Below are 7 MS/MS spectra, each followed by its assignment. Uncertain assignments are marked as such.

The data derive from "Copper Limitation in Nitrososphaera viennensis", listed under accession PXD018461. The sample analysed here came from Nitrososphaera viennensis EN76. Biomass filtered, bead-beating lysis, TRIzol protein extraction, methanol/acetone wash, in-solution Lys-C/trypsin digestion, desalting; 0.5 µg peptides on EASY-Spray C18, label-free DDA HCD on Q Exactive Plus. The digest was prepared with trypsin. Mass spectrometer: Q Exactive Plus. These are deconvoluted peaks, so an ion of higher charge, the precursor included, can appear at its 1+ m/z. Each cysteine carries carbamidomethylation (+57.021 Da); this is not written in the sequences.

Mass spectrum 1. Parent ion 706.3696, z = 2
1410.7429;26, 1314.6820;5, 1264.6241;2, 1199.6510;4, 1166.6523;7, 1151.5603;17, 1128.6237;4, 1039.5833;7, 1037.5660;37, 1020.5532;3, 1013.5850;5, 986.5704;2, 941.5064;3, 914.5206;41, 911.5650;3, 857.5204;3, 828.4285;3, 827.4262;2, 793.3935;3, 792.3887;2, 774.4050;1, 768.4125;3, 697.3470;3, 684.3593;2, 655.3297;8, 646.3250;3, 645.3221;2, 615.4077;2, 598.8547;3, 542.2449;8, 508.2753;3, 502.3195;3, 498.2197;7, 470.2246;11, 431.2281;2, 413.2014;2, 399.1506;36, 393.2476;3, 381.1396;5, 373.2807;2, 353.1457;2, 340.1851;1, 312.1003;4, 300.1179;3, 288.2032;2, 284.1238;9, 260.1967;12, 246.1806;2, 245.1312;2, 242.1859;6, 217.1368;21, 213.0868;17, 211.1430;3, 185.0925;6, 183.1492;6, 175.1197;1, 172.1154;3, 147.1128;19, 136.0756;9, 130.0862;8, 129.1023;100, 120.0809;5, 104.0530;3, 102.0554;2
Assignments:
y1	147.1128
y2	260.1967
y3	373.2807
y4	502.3195
y5	615.4077
y8	914.5206
y9	1013.5850
y10	1128.6237
y11	1199.6510
y12	1314.6820
b2	213.0868
b3	284.1238
b4	399.1506
b5	498.2197
y1-H2O	129.1023
y1-NH3	130.0862
y2-H2O	242.1859
b4-H2O	381.1396
a2	185.0925
a5	470.2246
int. PSD	300.1179
int. PSDI	413.2014
int. PSDIE	542.2449
int. PSDIEI	655.3297
immonium E	102.0554
Possible identities:
1. PDADVPSDIEIIK 99%
PTMs: none; Mass error: +0.3 ppm; Species: Nitrososphaera viennensis; Order not fixed by the main ion series: P6-D8

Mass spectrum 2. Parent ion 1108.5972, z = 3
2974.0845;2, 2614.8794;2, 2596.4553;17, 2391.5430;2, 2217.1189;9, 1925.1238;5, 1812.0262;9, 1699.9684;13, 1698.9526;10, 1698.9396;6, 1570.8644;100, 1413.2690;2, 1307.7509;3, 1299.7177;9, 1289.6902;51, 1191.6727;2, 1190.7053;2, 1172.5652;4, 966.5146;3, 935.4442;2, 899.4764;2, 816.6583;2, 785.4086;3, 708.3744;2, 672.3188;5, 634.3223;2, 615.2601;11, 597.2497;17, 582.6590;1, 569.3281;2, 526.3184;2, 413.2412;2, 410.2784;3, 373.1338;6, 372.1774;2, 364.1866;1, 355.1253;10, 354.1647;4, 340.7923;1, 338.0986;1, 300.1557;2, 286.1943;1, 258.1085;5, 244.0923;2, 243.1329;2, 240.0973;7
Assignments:
y11	1289.6902
y14	1570.8644
y15	1698.9526
y16	1812.0262
y17	1925.1238
y22²⁺	1190.7053
y24	2596.4553
b2	243.1329
b3	372.1774
b5	615.2601
b3-H2O	354.1647
b5-H2O	597.2497
int. EQ-H2O	240.0973
int. QD	244.0923
int. EQ	258.1085
int. DAI	300.1557
int. EQD-H2O	355.1253
int. EQD	373.1338
int. IKPA	410.2784
int. DAII	413.2412
y15 13C	1699.9684
Possible identities:
1. EIEQDISEGVDAIIIKPAIPNLDLIYQASR 90%
PTMs: none; Mass error: +1.1 ppm; Species: Nitrososphaera viennensis; Order not fixed by the main ion series: E1-I2, Q4-D5, S7-E8, G9-I13, P17-I19, P20-R30

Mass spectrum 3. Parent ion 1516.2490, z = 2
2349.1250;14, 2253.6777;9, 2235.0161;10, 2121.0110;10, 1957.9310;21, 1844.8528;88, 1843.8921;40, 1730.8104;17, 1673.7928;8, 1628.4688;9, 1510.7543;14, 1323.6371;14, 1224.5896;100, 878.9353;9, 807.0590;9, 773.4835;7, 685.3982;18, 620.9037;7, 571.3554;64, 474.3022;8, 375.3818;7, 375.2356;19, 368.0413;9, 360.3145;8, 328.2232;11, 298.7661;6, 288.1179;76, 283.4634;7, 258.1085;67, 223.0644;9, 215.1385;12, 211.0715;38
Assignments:
y3	375.2356
y4	474.3022
y5	571.3554
y6	685.3982
y11	1224.5896
b2	215.1385
b3	328.2232
Possible identities:
1. TLIVEQNNYIGGGYWVGGYMMNPVTVR 90%
PTMs: none; Mass error: +3.4 ppm; Species: Nitrososphaera viennensis; Order not fixed by the main ion series: T1-L2, V4-V16, G17-M21, T25-R27

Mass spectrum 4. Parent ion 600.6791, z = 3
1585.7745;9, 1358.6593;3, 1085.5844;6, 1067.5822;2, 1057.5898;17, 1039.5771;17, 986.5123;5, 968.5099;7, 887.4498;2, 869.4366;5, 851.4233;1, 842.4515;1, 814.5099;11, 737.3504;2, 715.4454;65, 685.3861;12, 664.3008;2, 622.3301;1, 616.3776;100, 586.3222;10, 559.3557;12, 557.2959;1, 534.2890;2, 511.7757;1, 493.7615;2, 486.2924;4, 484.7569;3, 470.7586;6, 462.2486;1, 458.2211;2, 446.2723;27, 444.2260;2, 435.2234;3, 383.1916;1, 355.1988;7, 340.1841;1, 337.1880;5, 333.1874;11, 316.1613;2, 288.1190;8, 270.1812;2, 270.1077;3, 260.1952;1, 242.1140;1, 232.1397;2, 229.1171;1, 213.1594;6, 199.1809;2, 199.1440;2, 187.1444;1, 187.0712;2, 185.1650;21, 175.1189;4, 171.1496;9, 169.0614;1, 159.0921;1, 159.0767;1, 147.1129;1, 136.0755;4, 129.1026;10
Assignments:
y1	175.1189
y2	232.1397
y3	333.1874
y4	446.2723
y5	559.3557
y6	616.3776
y7	715.4454
y8	814.5099
b2	187.0712
b3	288.1190
b8	887.4498
b8²⁺	444.2260
b9	986.5123
b9²⁺	493.7615
b10	1085.5844
y3-NH3	316.1613
b2-H2O	169.0614
b3-H2O	270.1077
b4-H2O	383.1916
b8-H2O	869.4366
b8-H2O²⁺	435.2234
b9-H2O	968.5099
b9-H2O²⁺	484.7569
b10-H2O	1067.5822
b10-H2O²⁺	534.2890
a2	159.0767
a10	1057.5898
int. VV-CO	171.1496
int. VV	199.1440
int. VGI	270.1812
int. KDDV	458.2211
Possible identities:
1. EGTIKKDDVVVGILTGR 99%
PTMs: none; Mass error: +0.1 ppm; Species: Nitrososphaera viennensis; Order not fixed by the main ion series: E1-G2, I4-D8

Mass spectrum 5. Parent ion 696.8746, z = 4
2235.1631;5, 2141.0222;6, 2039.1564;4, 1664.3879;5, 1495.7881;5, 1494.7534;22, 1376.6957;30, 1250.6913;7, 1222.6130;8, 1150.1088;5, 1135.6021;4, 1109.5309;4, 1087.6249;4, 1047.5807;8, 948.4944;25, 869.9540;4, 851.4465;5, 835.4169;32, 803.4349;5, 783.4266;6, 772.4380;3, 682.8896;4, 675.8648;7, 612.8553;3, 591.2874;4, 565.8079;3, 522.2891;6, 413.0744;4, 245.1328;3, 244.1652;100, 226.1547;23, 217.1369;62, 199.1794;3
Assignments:
y2	244.1652
y9	1087.6249
y10	1250.6913
y13²⁺	783.4266
b2	245.1328
b7	835.4169
b8	948.4944
b9	1047.5807
y2-H2O	226.1547
b10-H2O²⁺	565.8079
a2	217.1369
Possible identities:
1. MIGDRVYLVTASDLYSYRQPLVPK 90%
PTMs: none; Mass error: +0.5 ppm; Species: Nitrososphaera viennensis; Order not fixed by the main ion series: M1-I2, G3-Y7, T10-A11, S12-L14, S16-V22, P23-K24

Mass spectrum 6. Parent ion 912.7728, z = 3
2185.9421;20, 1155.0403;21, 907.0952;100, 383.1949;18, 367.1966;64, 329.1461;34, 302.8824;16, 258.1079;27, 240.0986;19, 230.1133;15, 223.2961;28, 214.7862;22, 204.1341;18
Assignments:
y2	204.1341
y3	367.1966
y20²⁺	1155.0403
b2	258.1079
b3	329.1461
b2-H2O	240.0986
a2	230.1133
p-NH3³⁺	907.0952
Possible identities:
1. QEAVAQYNHALEEGRMEDAVKYGK 60%

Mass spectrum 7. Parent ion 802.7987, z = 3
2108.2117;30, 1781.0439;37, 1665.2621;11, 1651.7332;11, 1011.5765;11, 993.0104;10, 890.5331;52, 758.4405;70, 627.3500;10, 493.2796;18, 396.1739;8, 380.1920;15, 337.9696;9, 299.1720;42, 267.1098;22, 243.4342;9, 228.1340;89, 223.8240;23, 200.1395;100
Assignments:
y7	758.4405
y17²⁺	890.5331
y20	2108.2117
b2	228.1340
b3	299.1720
b6	627.3500
a2	200.1395
Possible identities:
1. NLASQIPGRVVNISAKPGTEVKK 60%